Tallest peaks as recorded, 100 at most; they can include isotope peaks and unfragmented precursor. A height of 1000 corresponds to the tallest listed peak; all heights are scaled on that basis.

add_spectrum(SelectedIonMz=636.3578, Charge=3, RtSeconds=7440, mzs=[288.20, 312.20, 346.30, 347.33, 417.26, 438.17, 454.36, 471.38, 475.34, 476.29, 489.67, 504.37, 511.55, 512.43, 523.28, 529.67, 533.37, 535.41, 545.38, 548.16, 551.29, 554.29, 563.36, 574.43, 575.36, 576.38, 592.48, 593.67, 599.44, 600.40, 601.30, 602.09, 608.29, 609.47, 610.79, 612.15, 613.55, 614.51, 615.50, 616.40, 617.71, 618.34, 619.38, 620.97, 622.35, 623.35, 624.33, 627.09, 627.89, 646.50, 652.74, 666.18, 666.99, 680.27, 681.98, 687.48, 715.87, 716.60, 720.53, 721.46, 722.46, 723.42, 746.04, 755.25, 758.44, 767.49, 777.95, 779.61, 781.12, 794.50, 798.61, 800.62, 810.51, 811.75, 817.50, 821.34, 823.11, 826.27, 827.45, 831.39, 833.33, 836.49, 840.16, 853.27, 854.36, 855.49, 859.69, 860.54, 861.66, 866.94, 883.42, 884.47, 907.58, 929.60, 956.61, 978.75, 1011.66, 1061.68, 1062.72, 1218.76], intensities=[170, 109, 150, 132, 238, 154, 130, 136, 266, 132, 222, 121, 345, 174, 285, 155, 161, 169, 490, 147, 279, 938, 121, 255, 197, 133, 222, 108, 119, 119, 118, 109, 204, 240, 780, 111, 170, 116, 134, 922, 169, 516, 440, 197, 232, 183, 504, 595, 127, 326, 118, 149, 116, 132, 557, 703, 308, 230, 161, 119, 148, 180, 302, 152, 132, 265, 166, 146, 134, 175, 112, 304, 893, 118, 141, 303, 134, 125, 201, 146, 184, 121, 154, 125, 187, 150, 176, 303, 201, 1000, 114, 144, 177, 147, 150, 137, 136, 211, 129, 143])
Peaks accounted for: 288.20 y2, 417.26 y3, 545.38 y4, 616.40 y5, 687.48 y6, 800.62 y7, 929.60 y8, 794.50 b7, 907.58 b8, 454.36 b8^2+, 978.75 b9, 554.29 b10^2+, 610.79 b11^2+, 646.50 b12^2+, 681.98 b13^2+, 746.04 b14^2+, 810.51 b15^2+, 866.94 b16^2+
Interpretation: [+57.0215]-KPDSLPVLAELAAQEIR
ID confidence: 0.75
Next best: none close
Neutral mass: 1906.052 Da

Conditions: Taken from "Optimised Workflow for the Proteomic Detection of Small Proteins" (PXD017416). Taxonomy: Bacillus subtilis subsp. subtilis str. 168. Sample details: strain: 168 trp+; material: cells; extract: trypsin digest; method: LTQ Orbitrap Elite, CID. Enzyme used for proteolysis: trypsin. The data were collected using CID fragmentation. MS2 resolution: low (0.5 m/z tolerance).